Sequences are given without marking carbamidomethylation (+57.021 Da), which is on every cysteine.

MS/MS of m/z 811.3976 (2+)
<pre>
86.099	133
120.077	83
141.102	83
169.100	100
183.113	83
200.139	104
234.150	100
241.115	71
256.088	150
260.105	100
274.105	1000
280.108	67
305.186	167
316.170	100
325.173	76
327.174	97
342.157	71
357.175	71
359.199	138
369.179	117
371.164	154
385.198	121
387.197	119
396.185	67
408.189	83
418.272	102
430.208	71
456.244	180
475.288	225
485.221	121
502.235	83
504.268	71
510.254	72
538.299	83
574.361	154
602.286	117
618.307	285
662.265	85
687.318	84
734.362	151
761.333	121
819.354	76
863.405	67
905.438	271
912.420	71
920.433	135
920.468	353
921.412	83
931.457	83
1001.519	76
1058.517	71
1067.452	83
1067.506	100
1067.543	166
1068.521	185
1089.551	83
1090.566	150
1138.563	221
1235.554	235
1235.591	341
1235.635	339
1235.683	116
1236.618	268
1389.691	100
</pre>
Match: TGDLPAFGECVGIASK
Reliability: confident, 99%
Also possible: none in contention
Mods: only the fixed ones; Theoretical neutral mass: 1620.7818 Da; Precursor mass error: -0.7 ppm; Explained intensity: 40%; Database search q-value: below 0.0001; Protein match: Talin-2 (TLN2, Q9Y4G6); Protein positions: 1418-1433
Interpreted peaks:
imm(L/I) 86.099
y2 234.150
b3-H2O 256.088
b3 274.105
y3 305.186
internal PAF 316.170
b4-H2O 369.179
b4 387.197
y4 418.272
y5 475.288
internal PAFGE 502.235
y6 574.361
y12^2+ 618.307
internal PAFGEC 662.265
y9 920.433
y10 1067.506
y11 1138.563
y12 1235.591

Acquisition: The sample was obtained from Homo sapiens. Deep one-shot shotgun proteome profiling of an adult human dermal fibroblast cell line using a two-meter monolithic silica C18 capillary column without prefractionation. Triplicate measurements were merged to build a customised protein database for a project on iPS cells. For digestion, trypsin was used. MS used: TripleTOF 5600.